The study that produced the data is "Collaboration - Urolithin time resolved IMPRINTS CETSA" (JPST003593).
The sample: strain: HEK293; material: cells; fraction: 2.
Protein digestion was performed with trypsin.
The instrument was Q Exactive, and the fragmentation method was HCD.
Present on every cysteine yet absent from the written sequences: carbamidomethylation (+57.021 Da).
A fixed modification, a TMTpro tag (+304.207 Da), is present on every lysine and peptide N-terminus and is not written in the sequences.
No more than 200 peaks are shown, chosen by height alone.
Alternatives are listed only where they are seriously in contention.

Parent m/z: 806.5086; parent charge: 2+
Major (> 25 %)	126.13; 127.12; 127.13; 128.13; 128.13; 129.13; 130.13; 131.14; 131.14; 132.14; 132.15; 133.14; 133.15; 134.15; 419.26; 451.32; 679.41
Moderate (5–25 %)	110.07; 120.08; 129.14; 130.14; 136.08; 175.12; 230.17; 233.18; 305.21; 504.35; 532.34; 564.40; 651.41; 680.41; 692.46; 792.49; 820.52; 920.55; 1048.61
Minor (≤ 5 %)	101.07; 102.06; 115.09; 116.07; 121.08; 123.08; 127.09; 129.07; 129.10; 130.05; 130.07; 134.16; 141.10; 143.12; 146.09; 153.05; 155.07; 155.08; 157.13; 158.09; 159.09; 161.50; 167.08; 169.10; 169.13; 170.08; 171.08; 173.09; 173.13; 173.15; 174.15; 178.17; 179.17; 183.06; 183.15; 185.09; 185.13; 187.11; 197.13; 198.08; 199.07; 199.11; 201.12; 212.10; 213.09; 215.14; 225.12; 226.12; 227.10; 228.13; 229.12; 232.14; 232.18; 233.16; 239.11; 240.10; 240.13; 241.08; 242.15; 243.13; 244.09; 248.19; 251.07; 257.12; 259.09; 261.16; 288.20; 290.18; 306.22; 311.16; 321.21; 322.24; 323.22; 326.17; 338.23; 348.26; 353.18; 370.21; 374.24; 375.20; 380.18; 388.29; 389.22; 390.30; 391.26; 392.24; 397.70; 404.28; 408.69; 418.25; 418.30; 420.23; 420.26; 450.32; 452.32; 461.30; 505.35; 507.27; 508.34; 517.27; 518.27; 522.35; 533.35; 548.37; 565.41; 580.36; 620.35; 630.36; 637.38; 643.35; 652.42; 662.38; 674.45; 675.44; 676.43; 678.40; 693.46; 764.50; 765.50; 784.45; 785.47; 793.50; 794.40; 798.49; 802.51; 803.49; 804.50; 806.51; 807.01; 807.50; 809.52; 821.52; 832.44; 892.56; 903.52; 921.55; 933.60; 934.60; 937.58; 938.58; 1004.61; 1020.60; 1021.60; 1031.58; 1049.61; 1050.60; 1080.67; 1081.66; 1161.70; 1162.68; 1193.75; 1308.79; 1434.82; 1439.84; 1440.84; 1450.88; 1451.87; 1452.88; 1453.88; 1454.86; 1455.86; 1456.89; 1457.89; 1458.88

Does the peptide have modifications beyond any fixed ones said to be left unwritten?
No, none.

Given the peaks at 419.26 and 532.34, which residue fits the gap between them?
The match is leucine or isoleucine (L/I): gap 113.08, residue mass 113.08.

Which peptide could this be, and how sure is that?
{"NLFIQQIK": "99%"}

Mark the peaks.
imm(Q) (101.07) | imm(F) (120.08) | imm(F) M+1 (121.08) | tag reporter (126.13) | tag reporter (127.12) | tag reporter (127.13) | tag reporter (128.13) | tag reporter (128.13) | tag reporter (129.13) | tag reporter (129.14) | tag reporter (130.13) | tag reporter (130.14) | tag reporter (131.14) | tag reporter (131.14) | tag reporter (132.14) | tag reporter (132.15) | tag reporter (133.14) | tag reporter (133.15) | tag reporter (134.15) | int LF-CO (233.16) | int IQ (242.15) | int QQ (257.12) | int LF (261.16) | cleaved tag (305.21) | cleaved tag M+1 (306.22) | int IQQ (370.21) | int FIQ (389.22) | a1 (391.26) | b1 (419.26) | b1 M+1 (420.26) | y1 (451.32) | y1 M+1 (452.32) | a2 (504.35) | a2 M+1 (505.35) | int FIQQ (517.27) | b2 (532.34) | b2 M+1 (533.35) | y2 (564.40) | y2 M+1 (565.41) | a3 (651.41) | a3 M+1 (652.42) | b3-NH3 (662.38) | y3-H2O (674.45) | y3-NH3 (675.44) | b3 (679.41) | b3 M+1 (680.41) | y3 (692.46) | a4 (764.50) | a4 M+1 (765.50) | b4 (792.49) | b4 M+1 (793.50) | y4-H2O (802.51) | y4-NH3 (803.49) | y4-NH3 M+1 (804.50) | precursor²⁺ (806.51) | precursor²⁺ M+1 (807.01) | y4 (820.52) | y4 M+1 (821.52) | a5 (892.56) | b5-NH3 (903.52) | b5 (920.55) | b5 M+1 (921.55) | y5 (933.60) | y5 M+1 (934.60) | b6-NH3 (1031.58) | b6 (1048.61) | b6 M+1 (1049.61) | y6 (1080.67) | b7 (1161.70)

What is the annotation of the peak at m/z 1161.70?
Peak m/z 1161.70 -> b7: the first 7 residues (NLFIQQI), charge 1+.

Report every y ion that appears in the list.
y1, y2, y3, y4, y5 and y6.

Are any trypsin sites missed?
None.

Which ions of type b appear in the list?
b1, b2, b3, b4, b5, b6 and b7.